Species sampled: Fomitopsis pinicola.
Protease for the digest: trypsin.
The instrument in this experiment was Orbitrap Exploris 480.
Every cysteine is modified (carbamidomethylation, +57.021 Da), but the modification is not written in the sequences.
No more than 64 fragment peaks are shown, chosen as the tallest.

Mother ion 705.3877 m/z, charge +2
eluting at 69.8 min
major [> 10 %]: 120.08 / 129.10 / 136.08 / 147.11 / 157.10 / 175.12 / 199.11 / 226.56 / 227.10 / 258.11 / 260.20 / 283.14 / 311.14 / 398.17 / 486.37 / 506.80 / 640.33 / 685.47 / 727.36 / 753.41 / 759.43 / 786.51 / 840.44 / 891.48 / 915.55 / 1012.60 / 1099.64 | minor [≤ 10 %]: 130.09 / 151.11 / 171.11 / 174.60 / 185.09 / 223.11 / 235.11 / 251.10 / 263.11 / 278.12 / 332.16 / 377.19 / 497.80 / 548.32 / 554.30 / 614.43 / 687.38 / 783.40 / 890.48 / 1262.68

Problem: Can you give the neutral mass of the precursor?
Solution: Multiplying (m/z − 1.00728) by 2 gives a neutral mass of 1408.761 Da.

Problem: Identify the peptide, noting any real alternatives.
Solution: FYSPETAQLILK
Probability correct: 0.99
Competing matches: none in contention

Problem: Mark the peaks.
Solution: y1 (147.11) | y2 (260.20) | y4 (486.37) | y5 (614.43) | y6 (685.47) | y7 (786.51) | y8 (915.55) | y9 (1012.60) | y9++ (506.80) | y10 (1099.64) | y11 (1262.68) | b2 (311.14) | b3 (398.17) | y1-H2O (129.10) | y1-NH3 (130.09) | y9-H2O++ (497.80) | a2 (283.14) | int SP-CO (157.10) | int SP (185.09) | int PE-CO (199.11) | int YS-CO (223.11) | int PE (227.10) | int YS (251.10) | int PETAQL (640.33) | immonium F (120.08) | immonium Y (136.08)

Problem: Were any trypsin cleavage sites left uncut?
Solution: Zero missed sites.